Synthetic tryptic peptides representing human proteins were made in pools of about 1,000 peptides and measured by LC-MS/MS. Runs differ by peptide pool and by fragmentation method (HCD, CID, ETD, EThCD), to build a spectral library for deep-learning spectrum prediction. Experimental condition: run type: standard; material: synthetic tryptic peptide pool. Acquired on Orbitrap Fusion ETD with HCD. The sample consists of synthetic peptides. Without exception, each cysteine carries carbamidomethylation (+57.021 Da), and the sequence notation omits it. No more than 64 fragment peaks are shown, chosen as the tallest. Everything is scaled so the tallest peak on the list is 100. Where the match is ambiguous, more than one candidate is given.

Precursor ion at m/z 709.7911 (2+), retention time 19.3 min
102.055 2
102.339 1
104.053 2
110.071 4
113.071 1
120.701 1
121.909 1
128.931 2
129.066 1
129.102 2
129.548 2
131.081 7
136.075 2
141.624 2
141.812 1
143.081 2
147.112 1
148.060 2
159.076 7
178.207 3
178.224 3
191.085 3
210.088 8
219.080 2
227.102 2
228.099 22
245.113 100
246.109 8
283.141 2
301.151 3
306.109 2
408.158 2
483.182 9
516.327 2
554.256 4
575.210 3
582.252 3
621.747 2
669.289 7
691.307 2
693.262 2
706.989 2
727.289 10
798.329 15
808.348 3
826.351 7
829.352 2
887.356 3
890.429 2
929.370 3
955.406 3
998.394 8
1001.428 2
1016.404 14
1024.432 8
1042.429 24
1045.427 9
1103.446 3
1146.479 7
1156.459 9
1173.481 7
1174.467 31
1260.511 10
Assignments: {"102.055": "imm(E)", "104.053": "imm(M)", "110.071": "imm(H)", "131.081": "a2", "148.060": "y1", "159.076": "b2", "191.085": "int. SM-CO", "219.080": "int. SM", "227.102": "y2-H2O", "228.099": "b3-H2O", "245.113": "y2", "246.109": "b3", "306.109": "int. SSM", "483.182": "int. HTDE", "575.210": "b6-H2O", "621.747": "y11-H2O^2+", "727.289": "y6", "808.348": "y7-H2O", "826.351": "y7", "829.352": "b8", "955.406": "y8", "1024.432": "y9-H2O", "1042.429": "y9", "1045.427": "b10", "1146.479": "a11", "1156.459": "b11-H2O", "1173.481": "y10", "1174.467": "b11", "1260.511": "y11"}
Match: ASSMSEVHTDEPE [near certain, 99%]
Chemical formula: C56H87N15O26S | Precursor error: +0.6 ppm | Share of listed intensity explained: 73% | Cleavages seen: 10 of 12 | Termini: one end was not made by the enzyme